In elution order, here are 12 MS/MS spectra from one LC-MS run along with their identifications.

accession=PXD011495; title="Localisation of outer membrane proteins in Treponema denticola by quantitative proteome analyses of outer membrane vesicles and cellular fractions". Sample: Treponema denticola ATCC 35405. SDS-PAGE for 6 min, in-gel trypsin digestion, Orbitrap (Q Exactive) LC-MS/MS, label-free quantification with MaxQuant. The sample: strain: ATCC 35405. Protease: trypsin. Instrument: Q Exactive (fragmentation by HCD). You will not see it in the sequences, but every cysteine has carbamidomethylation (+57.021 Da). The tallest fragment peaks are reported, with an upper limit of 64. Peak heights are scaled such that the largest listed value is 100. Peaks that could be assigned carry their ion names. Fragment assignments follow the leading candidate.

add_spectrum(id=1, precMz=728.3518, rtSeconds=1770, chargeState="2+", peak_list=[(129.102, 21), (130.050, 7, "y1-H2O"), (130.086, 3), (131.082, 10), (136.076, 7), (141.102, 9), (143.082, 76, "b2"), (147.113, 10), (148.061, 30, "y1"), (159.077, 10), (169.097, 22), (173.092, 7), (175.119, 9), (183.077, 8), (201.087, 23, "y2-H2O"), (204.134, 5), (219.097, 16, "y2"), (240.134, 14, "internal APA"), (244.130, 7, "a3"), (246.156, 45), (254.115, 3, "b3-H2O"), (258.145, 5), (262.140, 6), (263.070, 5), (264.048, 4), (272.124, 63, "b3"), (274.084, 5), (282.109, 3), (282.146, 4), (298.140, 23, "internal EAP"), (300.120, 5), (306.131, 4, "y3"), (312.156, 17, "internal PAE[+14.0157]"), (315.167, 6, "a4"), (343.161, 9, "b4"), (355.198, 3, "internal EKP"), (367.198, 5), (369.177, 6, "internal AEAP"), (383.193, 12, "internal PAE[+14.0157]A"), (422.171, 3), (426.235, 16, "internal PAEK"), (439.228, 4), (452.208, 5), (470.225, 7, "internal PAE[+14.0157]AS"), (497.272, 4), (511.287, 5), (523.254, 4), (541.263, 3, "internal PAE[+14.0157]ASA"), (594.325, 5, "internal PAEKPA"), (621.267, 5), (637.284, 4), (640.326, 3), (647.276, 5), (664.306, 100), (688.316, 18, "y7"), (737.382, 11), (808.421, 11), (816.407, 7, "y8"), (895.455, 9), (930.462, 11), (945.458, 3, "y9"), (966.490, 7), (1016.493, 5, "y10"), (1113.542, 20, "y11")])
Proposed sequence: AAEAPAEKPAE[+14.0157]ASAE [85%]
Explained intensity: 50%; Organism: Treponema denticola; Precursor neutral mass: 1454.689 Da; Stretches of unproven order: P9-A12

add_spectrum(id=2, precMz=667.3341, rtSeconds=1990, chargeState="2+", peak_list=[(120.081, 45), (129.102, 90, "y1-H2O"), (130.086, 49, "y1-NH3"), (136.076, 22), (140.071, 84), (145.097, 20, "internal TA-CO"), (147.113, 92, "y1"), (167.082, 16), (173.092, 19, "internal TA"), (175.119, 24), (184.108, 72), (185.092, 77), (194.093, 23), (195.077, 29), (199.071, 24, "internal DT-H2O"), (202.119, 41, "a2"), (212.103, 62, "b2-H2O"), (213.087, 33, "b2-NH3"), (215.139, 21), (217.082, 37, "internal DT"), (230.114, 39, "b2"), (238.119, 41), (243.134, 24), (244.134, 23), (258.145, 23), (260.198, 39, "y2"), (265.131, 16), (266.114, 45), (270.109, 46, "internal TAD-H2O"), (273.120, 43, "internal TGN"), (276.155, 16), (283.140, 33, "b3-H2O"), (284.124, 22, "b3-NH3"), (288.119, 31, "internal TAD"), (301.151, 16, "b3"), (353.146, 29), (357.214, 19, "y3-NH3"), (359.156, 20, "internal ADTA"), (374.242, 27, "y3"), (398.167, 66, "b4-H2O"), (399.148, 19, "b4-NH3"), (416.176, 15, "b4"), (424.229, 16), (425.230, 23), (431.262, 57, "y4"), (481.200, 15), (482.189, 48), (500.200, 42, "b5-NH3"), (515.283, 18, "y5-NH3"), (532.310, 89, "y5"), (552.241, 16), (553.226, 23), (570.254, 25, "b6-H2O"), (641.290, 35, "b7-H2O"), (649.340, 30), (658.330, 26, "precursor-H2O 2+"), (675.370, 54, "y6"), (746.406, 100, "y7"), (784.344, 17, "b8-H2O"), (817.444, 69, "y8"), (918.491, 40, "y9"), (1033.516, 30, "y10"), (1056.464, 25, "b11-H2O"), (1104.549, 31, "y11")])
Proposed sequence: QTADTAAE[+14.0157]TGNLK [90%]
Explained intensity: 66%; Organism: Treponema denticola; Precursor neutral mass: 1332.654 Da; Stretches of unproven order: Q1-T2

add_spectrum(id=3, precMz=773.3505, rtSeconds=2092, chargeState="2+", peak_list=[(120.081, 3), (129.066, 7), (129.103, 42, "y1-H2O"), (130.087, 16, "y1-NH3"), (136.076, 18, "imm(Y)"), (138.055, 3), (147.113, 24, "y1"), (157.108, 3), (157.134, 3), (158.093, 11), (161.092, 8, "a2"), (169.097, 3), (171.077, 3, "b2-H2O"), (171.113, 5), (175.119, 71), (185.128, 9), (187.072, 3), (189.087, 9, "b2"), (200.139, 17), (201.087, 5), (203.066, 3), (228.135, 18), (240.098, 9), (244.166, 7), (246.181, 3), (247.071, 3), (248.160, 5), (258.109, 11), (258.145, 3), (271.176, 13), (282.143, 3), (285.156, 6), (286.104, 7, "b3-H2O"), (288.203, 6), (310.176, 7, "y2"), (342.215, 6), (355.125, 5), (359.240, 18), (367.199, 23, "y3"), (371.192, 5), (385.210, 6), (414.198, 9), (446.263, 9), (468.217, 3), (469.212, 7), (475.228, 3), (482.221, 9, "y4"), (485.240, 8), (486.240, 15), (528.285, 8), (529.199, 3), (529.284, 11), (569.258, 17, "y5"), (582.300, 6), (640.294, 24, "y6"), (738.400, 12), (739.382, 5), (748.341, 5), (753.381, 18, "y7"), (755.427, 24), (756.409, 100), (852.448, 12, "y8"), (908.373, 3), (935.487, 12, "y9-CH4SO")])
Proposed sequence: TSDNQM[+15.9949]VIASDGYK at M+1 [99%]
Explained intensity: 33%; Organism: Treponema denticola; Precursor neutral mass: 1544.686 Da (M+1 peak); Stretches of unproven order: T1-S2, D3-M6

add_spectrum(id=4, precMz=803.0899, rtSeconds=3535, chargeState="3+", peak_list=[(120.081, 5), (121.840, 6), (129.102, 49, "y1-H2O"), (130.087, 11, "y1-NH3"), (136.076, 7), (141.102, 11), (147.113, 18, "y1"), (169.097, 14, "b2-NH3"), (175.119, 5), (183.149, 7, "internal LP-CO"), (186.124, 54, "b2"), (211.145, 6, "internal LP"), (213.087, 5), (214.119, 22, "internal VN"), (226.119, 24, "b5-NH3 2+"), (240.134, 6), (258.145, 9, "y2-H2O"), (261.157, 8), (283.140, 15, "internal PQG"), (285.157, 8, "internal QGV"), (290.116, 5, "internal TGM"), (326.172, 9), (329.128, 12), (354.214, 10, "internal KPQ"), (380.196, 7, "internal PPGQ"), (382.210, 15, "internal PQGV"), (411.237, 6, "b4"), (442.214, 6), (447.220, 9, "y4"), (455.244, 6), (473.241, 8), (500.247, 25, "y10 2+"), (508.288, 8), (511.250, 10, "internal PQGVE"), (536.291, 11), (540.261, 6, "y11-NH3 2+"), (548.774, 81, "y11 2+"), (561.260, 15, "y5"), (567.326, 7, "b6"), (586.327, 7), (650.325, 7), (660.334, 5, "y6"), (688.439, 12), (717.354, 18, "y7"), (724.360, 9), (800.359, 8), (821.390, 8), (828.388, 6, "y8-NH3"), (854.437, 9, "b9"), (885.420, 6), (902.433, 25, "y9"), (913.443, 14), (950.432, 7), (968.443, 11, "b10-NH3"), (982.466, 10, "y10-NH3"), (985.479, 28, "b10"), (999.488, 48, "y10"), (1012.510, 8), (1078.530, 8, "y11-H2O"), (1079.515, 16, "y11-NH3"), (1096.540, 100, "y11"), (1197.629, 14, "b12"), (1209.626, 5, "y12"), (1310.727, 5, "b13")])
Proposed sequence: GKPQGVETGMLVLPPGQGVNGNEK at M+1 [99%]
Explained intensity: 79%; Organism: Treponema denticola; Precursor neutral mass: 2406.248 Da (M+1 peak); Stretches of unproven order: G1-K2, P3-Q4, G5-V6, E7-G9, L11-V12, G16-Q17, G21-E23

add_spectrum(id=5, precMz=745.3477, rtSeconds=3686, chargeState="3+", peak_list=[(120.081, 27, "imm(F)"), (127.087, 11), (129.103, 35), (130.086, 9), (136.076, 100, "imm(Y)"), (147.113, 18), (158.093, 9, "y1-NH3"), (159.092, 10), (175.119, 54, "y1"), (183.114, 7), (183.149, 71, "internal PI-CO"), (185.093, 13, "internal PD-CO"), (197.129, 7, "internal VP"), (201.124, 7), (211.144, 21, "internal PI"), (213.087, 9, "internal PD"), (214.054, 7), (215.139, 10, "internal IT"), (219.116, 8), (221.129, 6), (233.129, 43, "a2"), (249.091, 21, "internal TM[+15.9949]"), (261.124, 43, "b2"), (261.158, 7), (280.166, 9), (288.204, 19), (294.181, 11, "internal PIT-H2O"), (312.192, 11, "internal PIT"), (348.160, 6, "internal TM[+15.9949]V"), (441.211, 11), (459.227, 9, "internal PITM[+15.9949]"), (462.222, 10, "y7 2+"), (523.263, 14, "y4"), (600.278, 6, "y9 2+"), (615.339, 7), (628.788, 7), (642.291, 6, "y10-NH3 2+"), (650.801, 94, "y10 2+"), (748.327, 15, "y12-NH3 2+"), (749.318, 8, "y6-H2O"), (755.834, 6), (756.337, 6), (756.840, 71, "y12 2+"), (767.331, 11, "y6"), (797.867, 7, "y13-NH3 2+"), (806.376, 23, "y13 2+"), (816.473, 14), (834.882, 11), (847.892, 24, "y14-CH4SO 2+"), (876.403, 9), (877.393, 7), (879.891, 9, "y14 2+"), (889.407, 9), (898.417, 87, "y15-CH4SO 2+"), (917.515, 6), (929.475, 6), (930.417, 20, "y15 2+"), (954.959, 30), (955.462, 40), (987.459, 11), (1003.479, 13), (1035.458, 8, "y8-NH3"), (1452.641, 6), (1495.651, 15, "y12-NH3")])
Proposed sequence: YPITM[+15.9949]VPDTFERDENYAR at M+1 [99%]
Explained intensity: 72%; Organism: Treponema denticola; Precursor neutral mass: 2233.021 Da (M+1 peak); Stretches of unproven order: Y1-P2, P7-D8, F10-E11, D13-E14, N15-A17

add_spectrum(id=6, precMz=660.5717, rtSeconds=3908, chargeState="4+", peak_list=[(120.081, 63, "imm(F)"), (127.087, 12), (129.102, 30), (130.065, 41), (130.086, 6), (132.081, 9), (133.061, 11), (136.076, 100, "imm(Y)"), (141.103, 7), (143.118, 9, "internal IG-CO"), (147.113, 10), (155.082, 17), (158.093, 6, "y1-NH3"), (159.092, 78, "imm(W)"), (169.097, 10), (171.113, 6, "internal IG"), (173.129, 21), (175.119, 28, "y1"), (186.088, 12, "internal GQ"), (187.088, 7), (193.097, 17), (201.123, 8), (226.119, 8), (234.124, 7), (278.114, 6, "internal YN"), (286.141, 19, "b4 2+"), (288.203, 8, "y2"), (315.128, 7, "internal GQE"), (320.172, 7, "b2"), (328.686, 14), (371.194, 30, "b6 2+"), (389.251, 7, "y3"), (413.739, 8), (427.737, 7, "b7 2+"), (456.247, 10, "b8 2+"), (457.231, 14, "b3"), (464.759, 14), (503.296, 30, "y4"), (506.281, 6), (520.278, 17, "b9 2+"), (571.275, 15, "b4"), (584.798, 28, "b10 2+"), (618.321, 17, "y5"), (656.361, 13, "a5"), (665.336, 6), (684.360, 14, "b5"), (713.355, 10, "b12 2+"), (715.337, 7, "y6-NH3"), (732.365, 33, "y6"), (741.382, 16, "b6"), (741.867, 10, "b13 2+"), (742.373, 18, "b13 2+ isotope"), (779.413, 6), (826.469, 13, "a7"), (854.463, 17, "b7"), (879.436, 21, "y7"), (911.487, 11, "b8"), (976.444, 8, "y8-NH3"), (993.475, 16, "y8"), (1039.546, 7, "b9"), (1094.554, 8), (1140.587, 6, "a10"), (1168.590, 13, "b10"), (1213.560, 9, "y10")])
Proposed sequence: RYHNIGIGQEWAGYNFNDNTIR at M+1 [99%]
Explained intensity: 73%; Organism: Treponema denticola; Precursor neutral mass: 2638.258 Da (M+1 peak); Stretches of unproven order: R1-Y2, W11-A12

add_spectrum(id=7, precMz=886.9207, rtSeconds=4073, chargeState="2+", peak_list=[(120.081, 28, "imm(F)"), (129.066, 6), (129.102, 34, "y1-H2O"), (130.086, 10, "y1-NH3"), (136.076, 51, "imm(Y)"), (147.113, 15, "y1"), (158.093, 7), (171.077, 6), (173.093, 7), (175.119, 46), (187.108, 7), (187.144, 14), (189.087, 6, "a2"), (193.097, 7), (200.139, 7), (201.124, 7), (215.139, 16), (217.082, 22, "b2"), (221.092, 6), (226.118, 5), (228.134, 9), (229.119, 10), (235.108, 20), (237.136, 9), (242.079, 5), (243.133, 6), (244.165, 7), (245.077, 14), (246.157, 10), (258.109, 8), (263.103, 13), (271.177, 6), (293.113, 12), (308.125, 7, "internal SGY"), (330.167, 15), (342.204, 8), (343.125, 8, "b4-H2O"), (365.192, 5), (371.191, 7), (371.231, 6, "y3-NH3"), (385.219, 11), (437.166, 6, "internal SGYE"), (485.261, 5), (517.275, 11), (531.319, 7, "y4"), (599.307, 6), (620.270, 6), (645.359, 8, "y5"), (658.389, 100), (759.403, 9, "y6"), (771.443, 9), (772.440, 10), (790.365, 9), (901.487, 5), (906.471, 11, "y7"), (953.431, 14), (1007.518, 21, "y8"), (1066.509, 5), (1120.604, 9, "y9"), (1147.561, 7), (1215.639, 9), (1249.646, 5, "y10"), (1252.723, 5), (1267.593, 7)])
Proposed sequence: TDSGYEITFNNE[+14.0157]QLK [90%]
Explained intensity: 33%; Organism: Treponema denticola; Precursor neutral mass: 1771.827 Da; Stretches of unproven order: T1-D2, S3-Y5, E12-L14

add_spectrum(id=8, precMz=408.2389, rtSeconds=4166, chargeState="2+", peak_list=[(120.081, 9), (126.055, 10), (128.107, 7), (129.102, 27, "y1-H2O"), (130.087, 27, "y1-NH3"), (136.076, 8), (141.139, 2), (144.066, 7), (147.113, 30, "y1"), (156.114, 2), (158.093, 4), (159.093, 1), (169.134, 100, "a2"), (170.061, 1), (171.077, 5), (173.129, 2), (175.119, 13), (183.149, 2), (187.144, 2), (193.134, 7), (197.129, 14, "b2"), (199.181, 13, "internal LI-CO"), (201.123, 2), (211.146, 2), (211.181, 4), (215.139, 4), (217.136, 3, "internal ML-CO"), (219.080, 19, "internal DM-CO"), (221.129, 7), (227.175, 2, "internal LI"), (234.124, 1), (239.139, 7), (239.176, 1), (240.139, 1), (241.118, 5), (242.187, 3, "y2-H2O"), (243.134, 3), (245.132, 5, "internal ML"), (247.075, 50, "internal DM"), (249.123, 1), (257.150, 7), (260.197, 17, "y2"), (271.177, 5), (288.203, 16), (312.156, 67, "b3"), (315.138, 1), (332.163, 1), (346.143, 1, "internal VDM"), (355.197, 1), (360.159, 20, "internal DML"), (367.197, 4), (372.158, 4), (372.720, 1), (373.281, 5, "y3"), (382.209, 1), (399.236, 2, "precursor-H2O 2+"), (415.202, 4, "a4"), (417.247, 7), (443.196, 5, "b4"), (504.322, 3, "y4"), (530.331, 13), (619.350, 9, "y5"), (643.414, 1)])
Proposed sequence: [+26.0157]-AVDMLIK [90%]
Explained intensity: 70%; Organism: Treponema denticola; Precursor neutral mass: 814.463 Da; Stretches of unproven order: A1-V2

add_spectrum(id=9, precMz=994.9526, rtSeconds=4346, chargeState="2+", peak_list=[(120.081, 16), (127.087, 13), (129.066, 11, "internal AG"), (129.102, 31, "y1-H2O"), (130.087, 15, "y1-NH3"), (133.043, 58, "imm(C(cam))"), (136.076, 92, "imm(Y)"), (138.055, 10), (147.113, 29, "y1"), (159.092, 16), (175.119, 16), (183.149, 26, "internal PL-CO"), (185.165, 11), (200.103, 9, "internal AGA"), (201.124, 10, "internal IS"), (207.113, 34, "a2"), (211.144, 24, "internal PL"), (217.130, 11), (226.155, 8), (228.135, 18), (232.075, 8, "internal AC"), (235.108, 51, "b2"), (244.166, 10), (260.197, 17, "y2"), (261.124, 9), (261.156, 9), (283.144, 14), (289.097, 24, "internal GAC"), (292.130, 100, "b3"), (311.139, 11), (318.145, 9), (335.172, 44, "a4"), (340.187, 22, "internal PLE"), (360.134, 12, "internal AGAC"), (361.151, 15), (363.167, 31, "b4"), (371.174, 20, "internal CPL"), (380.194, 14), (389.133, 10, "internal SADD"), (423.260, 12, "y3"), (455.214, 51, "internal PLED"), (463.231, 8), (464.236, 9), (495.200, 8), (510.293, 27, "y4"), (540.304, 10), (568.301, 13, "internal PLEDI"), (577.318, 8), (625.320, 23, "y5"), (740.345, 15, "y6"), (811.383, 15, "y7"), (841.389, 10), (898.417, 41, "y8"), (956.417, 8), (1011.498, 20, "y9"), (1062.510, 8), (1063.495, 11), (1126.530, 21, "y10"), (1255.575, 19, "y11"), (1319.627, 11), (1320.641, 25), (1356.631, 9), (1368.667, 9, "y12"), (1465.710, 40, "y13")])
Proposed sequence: YAGACPLEDISADDSYIK at M+1 [99%]
Explained intensity: 75%; Organism: Treponema denticola; Precursor neutral mass: 1987.891 Da (M+1 peak); Stretches of unproven order: Y1-A2

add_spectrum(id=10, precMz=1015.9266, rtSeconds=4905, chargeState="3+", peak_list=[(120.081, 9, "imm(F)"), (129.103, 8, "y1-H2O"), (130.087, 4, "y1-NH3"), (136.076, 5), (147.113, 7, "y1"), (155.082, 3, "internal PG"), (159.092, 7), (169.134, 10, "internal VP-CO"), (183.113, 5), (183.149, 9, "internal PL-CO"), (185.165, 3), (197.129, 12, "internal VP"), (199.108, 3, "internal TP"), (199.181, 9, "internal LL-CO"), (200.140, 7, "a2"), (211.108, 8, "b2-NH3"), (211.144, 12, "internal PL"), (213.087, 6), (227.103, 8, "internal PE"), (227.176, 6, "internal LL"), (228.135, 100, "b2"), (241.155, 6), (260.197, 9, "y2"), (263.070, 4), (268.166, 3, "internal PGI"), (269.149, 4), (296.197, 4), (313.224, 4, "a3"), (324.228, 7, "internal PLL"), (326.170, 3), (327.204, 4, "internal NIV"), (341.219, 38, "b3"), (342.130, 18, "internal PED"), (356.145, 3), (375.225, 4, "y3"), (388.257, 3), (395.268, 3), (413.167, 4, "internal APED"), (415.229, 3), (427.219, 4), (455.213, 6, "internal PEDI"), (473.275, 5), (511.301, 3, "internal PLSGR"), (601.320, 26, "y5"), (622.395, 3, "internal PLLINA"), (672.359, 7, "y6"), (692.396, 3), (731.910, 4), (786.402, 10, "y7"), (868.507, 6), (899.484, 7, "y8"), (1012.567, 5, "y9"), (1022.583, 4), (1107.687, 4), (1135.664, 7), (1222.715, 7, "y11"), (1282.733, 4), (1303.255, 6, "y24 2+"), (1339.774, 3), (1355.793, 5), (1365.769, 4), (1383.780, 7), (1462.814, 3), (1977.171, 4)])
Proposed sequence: LNIVPLSGRPIFPGIFTPLLINAPEDIK at M+1 [90%]
Explained intensity: 75%; Organism: Treponema denticola; Precursor neutral mass: 3044.758 Da (M+1 peak); Stretches of unproven order: L1-N2, P5-T17, P18-L19, P24-E25

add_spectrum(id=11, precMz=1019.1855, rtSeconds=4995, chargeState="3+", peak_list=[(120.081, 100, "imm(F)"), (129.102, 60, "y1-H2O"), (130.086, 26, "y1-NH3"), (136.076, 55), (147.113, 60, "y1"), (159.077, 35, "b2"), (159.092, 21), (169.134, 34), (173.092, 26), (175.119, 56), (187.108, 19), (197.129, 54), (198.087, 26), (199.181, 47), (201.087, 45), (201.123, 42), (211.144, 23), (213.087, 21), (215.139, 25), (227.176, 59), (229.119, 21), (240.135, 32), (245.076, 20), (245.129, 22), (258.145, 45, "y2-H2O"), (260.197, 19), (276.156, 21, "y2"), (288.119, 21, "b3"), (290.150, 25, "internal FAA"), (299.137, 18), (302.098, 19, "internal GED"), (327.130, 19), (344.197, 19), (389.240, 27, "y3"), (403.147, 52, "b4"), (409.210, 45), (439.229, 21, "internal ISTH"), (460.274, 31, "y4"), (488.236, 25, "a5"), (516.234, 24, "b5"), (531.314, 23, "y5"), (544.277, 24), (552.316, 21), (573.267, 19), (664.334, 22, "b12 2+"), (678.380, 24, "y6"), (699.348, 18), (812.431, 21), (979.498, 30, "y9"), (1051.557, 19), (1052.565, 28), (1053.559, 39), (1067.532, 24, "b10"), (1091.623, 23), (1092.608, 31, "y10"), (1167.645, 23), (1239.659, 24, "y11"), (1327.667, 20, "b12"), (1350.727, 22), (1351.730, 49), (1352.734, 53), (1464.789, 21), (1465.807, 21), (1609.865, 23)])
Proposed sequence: TGEDIISTHILM[+15.9949]LSDTAFLDSVFAAIEK at M+2 [99%]
Explained intensity: 40%; Organism: Treponema denticola; Precursor neutral mass: 3054.535 Da (M+2 peak); Stretches of unproven order: T1-G2, I6-I10, L11-M12, L13-A17, D20-V22

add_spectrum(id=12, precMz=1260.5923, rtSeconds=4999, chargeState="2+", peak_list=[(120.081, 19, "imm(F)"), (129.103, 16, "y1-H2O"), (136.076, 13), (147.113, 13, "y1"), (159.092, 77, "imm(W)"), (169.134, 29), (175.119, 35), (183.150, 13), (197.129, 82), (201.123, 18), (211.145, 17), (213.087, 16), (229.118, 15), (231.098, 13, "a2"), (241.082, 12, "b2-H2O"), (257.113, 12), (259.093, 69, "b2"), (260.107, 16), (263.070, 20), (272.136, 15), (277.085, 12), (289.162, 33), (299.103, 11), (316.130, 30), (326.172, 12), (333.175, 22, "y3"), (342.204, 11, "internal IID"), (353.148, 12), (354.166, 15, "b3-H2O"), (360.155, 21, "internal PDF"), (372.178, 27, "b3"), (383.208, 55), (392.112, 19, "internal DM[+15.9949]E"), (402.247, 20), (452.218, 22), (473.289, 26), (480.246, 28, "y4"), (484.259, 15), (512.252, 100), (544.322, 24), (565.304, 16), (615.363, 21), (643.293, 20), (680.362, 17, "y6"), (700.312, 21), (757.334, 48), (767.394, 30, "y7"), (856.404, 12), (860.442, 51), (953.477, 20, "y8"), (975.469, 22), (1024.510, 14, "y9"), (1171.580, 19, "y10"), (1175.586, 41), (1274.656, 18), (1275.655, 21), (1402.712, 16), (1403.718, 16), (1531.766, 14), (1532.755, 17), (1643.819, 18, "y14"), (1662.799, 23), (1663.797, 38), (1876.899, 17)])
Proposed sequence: EEIIDM[+15.9949]EPDFIFAWSSLFGEK at M+1 [99%]
Explained intensity: 30%; Organism: Treponema denticola; Precursor neutral mass: 2519.170 Da (M+1 peak); Stretches of unproven order: I4-E7, P8-I11, S16-L17, G19-E20